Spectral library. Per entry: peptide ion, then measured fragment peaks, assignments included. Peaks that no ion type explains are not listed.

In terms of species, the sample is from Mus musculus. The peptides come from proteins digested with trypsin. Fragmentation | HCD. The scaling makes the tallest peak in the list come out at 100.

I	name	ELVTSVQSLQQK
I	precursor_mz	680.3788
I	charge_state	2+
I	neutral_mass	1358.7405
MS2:
[1117.608 31] y10
[1018.565 100] y9
[917.511 79] y8
[830.479 37] y7
[731.410 35] y6
[714.382 32] y6-NH3
[713.400 27] y6-H2O
[603.344 49] y5
[258.143 48] y2-NH3
[243.133 41] b2
[215.139 69] a2
How sure: firm